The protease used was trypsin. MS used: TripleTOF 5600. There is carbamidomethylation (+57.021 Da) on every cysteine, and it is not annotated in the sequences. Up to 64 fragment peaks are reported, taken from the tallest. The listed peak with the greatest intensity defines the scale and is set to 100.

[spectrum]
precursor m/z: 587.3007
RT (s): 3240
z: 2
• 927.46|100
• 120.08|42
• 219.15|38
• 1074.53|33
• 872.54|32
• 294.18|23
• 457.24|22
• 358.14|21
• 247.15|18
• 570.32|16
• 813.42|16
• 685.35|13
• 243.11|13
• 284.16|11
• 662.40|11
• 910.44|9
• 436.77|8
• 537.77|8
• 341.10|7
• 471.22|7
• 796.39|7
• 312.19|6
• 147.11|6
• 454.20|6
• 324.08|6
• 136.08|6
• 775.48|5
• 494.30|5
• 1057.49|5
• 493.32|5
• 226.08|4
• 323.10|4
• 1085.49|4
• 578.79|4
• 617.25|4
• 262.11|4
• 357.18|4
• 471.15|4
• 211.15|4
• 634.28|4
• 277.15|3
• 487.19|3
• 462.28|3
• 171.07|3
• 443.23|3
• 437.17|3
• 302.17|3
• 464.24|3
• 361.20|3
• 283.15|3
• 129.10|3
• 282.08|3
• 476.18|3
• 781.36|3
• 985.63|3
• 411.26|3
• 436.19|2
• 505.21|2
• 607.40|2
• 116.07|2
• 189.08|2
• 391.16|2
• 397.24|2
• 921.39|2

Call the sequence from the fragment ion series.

Converting the precursor at m/z 587.3007 (2+) to neutral mass gives 1172.587 Da.

The y-ion series, read from the C-terminus, with a start of 19.018 (water plus a proton):
y1 147.11: +128.09 = K
y2 294.18: +147.07 = F
y3 457.24: +163.06 = Y
y4 570.32: +113.08 = L/I
y5 685.35: +115.03 = D
y6 813.42: +128.07 = Q
y7 927.46: +114.04 = N
y8 1074.53: +147.07 = F
The whole peptide (MH+) lies 99.06 above the last y ion, matching V

So the match is VFNQDLYFK, and its mass works out to 1172.587 Da. The ladders do not distinguish L from I.

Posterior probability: 99%
Fragment annotation: y7 (927.46), imm(F) (120.08), a2 (219.15), y8 (1074.53), y2 (294.18), y3 (457.24), int NQD (358.14), b2 (247.15), y4 (570.32), y6 (813.42), y5 (685.35), int NQ (243.11), y7-NH3 (910.44), y8²⁺ (537.77), int NQDL (471.22), y6-NH3 (796.39), y1 (147.11), imm(Y) (136.08), y8-NH3 (1057.49), prec-NH3²⁺ (578.79), int QDL (357.18), y2-NH3 (277.15), y7²⁺ (464.24), y1-H2O (129.10), int FNQD (505.21)